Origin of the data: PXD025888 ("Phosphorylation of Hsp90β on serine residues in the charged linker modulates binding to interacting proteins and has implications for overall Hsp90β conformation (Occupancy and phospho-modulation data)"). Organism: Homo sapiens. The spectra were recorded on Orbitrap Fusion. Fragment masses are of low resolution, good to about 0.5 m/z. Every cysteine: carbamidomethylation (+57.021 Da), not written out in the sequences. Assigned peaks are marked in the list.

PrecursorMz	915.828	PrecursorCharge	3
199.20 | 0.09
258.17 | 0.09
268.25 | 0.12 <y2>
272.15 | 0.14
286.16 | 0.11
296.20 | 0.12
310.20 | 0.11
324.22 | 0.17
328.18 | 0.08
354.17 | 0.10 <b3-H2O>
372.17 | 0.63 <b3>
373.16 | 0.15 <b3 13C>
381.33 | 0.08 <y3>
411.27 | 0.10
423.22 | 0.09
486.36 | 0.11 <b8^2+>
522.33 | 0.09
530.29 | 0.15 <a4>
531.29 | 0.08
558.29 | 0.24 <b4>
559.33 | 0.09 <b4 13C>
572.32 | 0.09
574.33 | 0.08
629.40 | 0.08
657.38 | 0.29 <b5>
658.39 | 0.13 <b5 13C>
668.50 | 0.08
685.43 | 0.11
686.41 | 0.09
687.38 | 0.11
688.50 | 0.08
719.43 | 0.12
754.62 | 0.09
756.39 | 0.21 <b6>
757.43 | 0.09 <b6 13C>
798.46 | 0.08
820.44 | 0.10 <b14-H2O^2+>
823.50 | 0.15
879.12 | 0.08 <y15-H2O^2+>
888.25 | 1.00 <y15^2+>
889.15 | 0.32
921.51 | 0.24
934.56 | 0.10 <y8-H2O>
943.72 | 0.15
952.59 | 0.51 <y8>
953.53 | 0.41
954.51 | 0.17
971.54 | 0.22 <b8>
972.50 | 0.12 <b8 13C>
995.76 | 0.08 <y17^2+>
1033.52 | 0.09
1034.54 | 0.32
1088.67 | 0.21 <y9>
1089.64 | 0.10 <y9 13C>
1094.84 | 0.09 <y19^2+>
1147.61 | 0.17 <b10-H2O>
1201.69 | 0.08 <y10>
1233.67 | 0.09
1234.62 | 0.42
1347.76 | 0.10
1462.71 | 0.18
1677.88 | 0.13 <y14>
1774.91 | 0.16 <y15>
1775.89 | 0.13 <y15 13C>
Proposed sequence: YAHWVVSQPPDTYLK(+8)PLMTELLK(+8)
P(correct): 99%
Chemical formula: C117[13C]12H197N25[15N]4O34S | Share of listed intensity explained: 54% | Bond coverage: 11 of 22 | From protein: Transportin-1 (TNPO1, Q92973) | Residues: 473-495 | Species: Homo sapiens | Precursor neutral mass: 2744.462 Da